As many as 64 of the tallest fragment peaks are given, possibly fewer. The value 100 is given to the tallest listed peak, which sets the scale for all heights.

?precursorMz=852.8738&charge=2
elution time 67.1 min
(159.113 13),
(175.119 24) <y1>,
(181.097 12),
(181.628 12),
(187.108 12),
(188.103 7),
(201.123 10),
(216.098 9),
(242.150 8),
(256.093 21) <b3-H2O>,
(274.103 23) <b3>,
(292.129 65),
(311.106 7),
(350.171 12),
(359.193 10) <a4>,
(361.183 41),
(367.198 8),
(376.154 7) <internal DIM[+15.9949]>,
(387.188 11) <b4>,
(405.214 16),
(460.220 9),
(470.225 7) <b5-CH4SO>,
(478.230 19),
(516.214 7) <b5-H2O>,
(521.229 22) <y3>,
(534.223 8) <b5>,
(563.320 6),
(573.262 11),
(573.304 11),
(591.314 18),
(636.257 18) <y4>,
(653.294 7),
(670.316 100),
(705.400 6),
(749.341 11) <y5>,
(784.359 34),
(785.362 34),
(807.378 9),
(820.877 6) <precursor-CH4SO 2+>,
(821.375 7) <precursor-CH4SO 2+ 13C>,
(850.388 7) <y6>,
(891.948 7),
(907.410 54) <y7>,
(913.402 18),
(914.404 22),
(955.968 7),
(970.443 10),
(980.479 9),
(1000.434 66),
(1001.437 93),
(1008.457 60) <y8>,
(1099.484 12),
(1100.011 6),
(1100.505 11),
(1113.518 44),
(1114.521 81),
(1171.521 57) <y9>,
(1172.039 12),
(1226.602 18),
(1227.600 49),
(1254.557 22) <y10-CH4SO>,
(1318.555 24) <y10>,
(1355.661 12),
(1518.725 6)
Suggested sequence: GTDIM[+15.9949]YTGTIDC[+57.0215]WR (firm)
Modifications: oxidation on M5 and carbamidomethylation on C12; Formula: C72H109N19O25S2; Calculated monoisotopic mass: 1703.7283 Da; Error: +2.8 ppm; Matched intensity: 29%; Observed mass: 1703.733 Da
Apparently also in the isolation window: SVYQLLSENPPDGER (2+), giving b2 187.108, b3 350.171, y3 361.183, b4 478.230, y5 573.262, b5 591.314, y6 670.316, y7 784.359, y8 913.402, y9 1000.434, y10 1113.518, y11 1226.602

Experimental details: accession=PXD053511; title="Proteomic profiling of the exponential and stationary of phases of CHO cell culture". Material from Cricetulus griseus was analysed. Recorded for this sample: strain: CHO-K1GS (non-antibody producing); material: cell pellet; medium: CD FortiCHO with 4 mM L-glutamine; treatment: cycloheximide before harvest; dose: 100 µg/ml for 5 min; time: 96 h (exponential phase). Cleaved with trypsin. Instrument: Orbitrap Eclipse; fragmentation: HCD.